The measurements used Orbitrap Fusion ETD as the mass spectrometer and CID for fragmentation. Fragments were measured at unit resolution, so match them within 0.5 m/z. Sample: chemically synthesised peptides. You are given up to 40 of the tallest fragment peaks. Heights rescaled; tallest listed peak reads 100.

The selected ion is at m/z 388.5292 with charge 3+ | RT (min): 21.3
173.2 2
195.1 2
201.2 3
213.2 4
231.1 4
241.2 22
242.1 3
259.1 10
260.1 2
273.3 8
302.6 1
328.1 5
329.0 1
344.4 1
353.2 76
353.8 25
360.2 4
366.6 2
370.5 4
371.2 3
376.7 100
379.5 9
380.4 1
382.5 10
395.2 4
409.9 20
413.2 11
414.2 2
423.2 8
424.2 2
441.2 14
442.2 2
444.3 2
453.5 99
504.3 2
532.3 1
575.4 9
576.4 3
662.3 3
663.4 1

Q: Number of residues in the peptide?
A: 9 amino acid residues.

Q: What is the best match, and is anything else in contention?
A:
- EESIC[Carbamidomethyl]ERLK (0.99)

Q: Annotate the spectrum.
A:
- 231.1: a2
- 241.2: b2-H2O
- 259.1: b2
- 273.3: y4++
- 328.1: b3-H2O
- 353.2: y5++
- 382.5: precursor-H2O+++
- 409.9: y6++
- 441.2: b4-H2O
- 442.2: b4-H2O iso1
- 453.5: y7++

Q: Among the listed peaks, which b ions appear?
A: b2.